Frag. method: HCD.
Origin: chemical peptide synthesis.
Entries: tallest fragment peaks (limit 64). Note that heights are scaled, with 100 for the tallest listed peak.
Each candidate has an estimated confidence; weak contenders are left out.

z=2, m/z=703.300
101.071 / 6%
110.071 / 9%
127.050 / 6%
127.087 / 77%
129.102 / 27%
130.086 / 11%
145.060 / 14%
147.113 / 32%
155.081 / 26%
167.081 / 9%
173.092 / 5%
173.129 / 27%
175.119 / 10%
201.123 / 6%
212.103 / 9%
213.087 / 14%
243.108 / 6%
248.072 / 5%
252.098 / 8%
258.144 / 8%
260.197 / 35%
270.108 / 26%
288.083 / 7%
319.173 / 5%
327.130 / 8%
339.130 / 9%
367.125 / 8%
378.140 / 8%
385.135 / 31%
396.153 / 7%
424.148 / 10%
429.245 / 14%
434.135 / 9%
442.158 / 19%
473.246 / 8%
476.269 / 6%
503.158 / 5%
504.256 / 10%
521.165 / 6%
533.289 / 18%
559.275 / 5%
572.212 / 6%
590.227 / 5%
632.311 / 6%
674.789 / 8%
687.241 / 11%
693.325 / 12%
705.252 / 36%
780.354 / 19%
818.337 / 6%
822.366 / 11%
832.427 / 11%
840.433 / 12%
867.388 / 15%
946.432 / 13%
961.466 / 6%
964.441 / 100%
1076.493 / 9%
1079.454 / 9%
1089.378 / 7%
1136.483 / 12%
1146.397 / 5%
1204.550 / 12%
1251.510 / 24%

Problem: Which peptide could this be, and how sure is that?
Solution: GPDGDPSSC[Carbamidomethyl]GTDLK
Confidence: 99%

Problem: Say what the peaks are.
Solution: 964.441 y(9) | 127.087 a(2) | 260.197 y(2) | 147.113 y(1) | 385.135 internal PDGD | 129.102 y(1)-18 | 270.108 b(3) | 155.081 b(2) | 1251.510 y(12) | 780.354 y(7) | 442.158 b(5) | 533.289 y(5) | 867.388 y(8) | 213.087 internal PD | 946.432 y(9)-18 | 693.325 y(6) | 1136.483 y(11) | 130.086 y(1)-17 | 424.148 b(5)-18 | 1079.454 y(10) | 434.135 internal C[Carbamidomethyl]GTD | 674.789 y(13)^2 | 327.130 b(4) | 252.098 b(3)-18 | 288.083 internal DGD | 476.269 y(4) | 590.227 internal PSSC[Carbamidomethyl]GT | 1146.397 b(12) | 248.072 internal SC[Carbamidomethyl]
Likely co-fragmented peptide: SIGADETVQGQGSR, 2+, precursor 702.84. Ions: 175.119 y(1) | 201.123 b(2) | 258.144 b(3) | 319.173 y(3) | 504.256 y(5) | 632.311 y(6) | 832.427 y(8) | 961.466 y(9) | 1076.493 y(10) | 1204.550 y(12)